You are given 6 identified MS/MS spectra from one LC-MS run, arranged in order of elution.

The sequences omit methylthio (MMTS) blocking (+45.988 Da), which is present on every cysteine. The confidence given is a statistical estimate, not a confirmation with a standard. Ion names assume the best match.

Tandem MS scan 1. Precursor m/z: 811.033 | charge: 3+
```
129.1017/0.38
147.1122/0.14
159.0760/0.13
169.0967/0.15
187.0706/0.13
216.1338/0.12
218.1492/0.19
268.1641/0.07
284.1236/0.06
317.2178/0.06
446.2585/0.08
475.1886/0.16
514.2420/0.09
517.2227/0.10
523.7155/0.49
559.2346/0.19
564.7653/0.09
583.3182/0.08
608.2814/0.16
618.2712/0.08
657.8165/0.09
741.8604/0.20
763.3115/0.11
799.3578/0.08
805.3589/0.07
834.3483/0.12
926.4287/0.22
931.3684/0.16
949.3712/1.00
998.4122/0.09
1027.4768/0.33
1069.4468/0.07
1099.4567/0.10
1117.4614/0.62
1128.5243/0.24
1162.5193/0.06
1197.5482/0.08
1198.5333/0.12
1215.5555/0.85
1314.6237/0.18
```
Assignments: y1 +K 147.11; y2 +A 218.15; y3 +V 317.22; y4 +E 446.26; y5 +H 583.32; y8 +DNN 926.43; y9 +T 1027.48; y9 2+ 514.24; y10 +T 1128.52; y10 2+ 564.77; y11 +S 1215.56; y11 2+ 608.28; y12 +V 1314.62; y12 2+ 657.82; y14 2+ +PA 741.86; b2 +DA 187.07; b5 +SKD 517.22; b6 +T 618.27; b8 +SE 834.35; b9 +D 949.37; b9 2+ 475.19; b10 2+ +P 523.72; b11 +A 1117.46; b11 2+ 559.23; y1-H2O 129.10; y11-H2O 1197.55; b9-H2O 931.37; b11-H2O 1099.46; a2 159.08; prec-NH3 3+ 805.36; internal PA 169.10; internal SK 216.13; internal PAV 268.16; internal DPA 284.12
Best candidate: DASKDTSEDPAVSTTDNNHEVAK (secure)
PTMs: none | Molecular formula: C97H155N29O44

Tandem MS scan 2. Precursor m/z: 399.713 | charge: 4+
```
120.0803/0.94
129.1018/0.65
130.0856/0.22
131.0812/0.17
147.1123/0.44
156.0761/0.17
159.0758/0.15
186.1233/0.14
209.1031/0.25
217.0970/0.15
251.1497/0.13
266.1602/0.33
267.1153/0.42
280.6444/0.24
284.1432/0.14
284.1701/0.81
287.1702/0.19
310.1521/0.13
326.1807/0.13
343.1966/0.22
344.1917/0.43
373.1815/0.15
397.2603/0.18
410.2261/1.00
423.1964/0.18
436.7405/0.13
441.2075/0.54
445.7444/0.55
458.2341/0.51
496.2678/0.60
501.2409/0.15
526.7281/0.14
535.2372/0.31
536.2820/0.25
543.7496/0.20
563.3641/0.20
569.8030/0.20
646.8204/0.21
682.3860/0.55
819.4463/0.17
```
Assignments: y1 +K 147.11; y2 +H 284.17; y6 682.39; y7 +H 819.45; y7 2+ 410.23; y8 2+ +A 445.74; y9 2+ +T 496.27; y10 2+ +F 569.80; b2 +KG 186.12; b3 +T 287.17; b4 +G 344.19; b5 +N 458.23; b11 2+ 543.75; y1-H2O 129.10; y1-NH3 130.09; y2-H2O 266.16; y8-H2O 2+ 436.74; y12-NH3 2+ 646.82; b4-H2O 326.18; b5-NH3 441.21; b11-NH3 2+ 535.24; internal GT-CO 131.08; internal GT 159.08; internal AH 209.10; internal IH 251.15; internal TAH 310.15; internal HGDI 423.20; imm F 120.08
Best candidate: KGTGNFTAHGDIIHK (secure)
PTMs: none | Molecular formula: C70H110N22O21

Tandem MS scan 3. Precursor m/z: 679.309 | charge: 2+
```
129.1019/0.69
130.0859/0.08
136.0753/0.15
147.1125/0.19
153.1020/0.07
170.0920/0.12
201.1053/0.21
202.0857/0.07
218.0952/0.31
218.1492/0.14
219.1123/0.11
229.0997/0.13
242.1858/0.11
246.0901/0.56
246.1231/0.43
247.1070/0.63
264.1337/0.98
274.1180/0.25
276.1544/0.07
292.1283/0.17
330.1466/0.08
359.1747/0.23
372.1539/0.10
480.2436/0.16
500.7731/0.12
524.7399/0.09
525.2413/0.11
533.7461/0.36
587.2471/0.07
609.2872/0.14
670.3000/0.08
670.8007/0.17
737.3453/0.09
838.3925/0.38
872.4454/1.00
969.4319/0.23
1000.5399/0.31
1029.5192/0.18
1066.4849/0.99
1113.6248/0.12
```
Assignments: y1 +K 147.11; y2 +E 276.15; y4 +GF 480.24; y5 +E 609.29; y6 +Q 737.35; y7 +T 838.39; y8 +M 969.43; y9 +P 1066.48; y9 2+ 533.75; b2 +QY 292.13; y1-H2O 129.10; y1-NH3 130.09; y9-H2O 2+ 524.74; b2-H2O 274.12; b3-NH3 372.15; a2 264.13; prec-H2O 2+ 670.30; internal PM-CO 201.11; internal PM 229.10; internal PMT 330.15; internal PMTQE 587.25; imm Y 136.08; y9-H2O 2+ iso1 525.24
Best candidate: QYPMTQEGFEK (secure)
PTMs: none | Molecular formula: C60H88N14O20S

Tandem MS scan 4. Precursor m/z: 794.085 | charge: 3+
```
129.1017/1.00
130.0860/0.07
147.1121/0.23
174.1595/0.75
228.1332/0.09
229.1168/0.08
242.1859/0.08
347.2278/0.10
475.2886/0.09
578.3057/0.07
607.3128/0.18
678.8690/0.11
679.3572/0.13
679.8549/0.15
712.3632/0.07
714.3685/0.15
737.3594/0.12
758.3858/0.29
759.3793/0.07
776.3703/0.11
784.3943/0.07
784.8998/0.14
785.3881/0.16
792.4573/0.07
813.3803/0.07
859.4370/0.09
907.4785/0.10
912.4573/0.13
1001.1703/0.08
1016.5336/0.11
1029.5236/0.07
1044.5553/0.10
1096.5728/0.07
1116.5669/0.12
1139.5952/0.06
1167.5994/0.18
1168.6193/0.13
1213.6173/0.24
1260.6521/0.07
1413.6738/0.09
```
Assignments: y1 +K 147.11; y6 758.39; y7 +T 859.44; y10 +GSI 1116.57; y11 +P 1213.62; y11 2+ 607.31; b7 813.38; b8 +V 912.46; b10 +LA 1096.57; b11 +A 1167.60; y1-H2O 129.10; y1-NH3 130.09; a7 785.39
Best candidate: EDVQRGQVLAAPGSITPHTEFK (probable)
PTMs: none | Molecular formula: C104H166N30O34

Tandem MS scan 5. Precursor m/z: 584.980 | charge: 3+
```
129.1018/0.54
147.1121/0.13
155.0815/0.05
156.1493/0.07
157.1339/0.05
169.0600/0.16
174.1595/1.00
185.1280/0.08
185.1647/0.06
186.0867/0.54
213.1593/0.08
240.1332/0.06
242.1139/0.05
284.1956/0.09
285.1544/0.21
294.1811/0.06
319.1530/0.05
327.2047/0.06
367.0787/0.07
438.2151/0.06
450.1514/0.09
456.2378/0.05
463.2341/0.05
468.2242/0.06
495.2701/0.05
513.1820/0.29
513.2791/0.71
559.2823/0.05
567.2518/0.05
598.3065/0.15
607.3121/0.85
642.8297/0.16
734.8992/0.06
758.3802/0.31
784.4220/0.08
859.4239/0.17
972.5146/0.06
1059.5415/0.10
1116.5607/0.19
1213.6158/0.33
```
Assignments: y1 +K 147.11; y2 +F 294.18; y6 758.38; y7 +T 859.42; y8 +I 972.51; y9 +S 1059.54; y10 +G 1116.56; y11 +P 1213.62; y11 2+ 607.31; y12 2+ +A 642.83; y15 2+ +VLA 784.42; b2 +GQ 186.09; b3 +V 285.15; y1-H2O 129.10; y11-H2O 2+ 598.31; b2-NH3 169.06; internal PG 155.08; internal LA-CO 157.13; internal LA 185.13; internal VL-CO 185.16; internal VL 213.16; internal AAP 240.13; internal PGS 242.11; internal VLA 284.20
Best candidate: GQVLAAPGSITPHTEFK (secure)
PTMs: none | Molecular formula: C79H125N21O24

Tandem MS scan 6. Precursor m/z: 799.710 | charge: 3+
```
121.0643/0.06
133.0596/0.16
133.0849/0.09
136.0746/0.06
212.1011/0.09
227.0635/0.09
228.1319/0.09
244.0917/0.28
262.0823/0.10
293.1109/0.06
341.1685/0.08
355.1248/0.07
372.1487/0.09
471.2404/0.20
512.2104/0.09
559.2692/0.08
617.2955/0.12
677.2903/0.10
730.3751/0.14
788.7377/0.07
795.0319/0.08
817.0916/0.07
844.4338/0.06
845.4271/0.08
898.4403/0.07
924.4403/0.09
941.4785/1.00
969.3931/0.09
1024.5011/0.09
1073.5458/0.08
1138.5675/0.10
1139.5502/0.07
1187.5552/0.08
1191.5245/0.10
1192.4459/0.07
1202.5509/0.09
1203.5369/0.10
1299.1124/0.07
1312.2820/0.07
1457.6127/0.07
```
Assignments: y5 617.30; y6 +L 730.38; y7 +N 844.43; y8 +P 941.48; y8 2+ 471.24; y10 +NM[Oxidation] 1202.55; b2 +DQ 244.09; b3 +Q 372.15; b6 +SAF 677.29; b8 +YE 969.39; y8-NH3 924.44; b2-NH3 227.06; b3-NH3 355.12; b5-H2O 512.21; internal PN 212.10; internal LN 228.13; internal NM[Oxidation] 262.08; internal YE 293.11; imm Y 136.07
Best candidate: DQQSAFYEILNM[Oxidation]PNLNEAQR (probable)
PTMs: oxidation on M12 | Molecular formula: C102H157N29O36S

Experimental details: Proteins were proteolysed with trypsin. The spectra were recorded with HCD fragmentation.